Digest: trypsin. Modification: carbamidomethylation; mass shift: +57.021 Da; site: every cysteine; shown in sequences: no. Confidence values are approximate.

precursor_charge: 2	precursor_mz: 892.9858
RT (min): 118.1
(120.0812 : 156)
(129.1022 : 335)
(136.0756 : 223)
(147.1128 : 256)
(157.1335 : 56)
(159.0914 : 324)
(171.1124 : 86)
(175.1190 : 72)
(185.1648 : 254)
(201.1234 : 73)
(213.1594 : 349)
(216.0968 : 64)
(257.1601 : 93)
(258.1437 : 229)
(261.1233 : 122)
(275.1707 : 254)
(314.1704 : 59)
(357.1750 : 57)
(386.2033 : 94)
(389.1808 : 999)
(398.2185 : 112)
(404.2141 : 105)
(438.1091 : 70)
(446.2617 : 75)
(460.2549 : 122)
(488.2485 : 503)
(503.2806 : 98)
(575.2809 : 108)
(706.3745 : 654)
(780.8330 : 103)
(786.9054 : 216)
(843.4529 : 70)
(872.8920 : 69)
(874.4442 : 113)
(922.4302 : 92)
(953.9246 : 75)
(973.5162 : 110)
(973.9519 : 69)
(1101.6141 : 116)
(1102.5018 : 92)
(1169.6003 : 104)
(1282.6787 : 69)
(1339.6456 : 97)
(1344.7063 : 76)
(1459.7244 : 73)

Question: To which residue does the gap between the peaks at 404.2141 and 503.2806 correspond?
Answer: Difference 99.0665, in line with valine (V) (residue mass 99.0684).

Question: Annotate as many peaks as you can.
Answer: 147.1128 [y1]; 275.1707 [y2]; 404.2141 [y3]; 503.2806 [y4]; 874.4442 [y7]; 973.5162 [y8]; 1101.6141 [y9]; 1344.7063 [y11]; 1459.7244 [y12]; 786.9054 [y13++]; 843.4529 [y14++]; 213.1594 [b2]; 1169.6003 [b10]; 1282.6787 [b11]; 129.1022 [y1-H2O]; 257.1601 [y2-H2O]; 258.1437 [y2-NH3]; 386.2033 [y3-H2O]; 398.2185 [b7-NH3++]; 185.1648 [a2]; 357.1750 [int. VEQ]

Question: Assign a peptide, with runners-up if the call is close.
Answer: VLIDNEKVQ[Deamidated]EIVEQK - near certain

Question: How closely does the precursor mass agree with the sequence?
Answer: The error is +0.2 ppm, given a calculated m/z of 892.9856.

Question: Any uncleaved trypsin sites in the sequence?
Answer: 1, on the C-terminal side of K7.

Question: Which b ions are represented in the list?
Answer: b2, b10 and b11.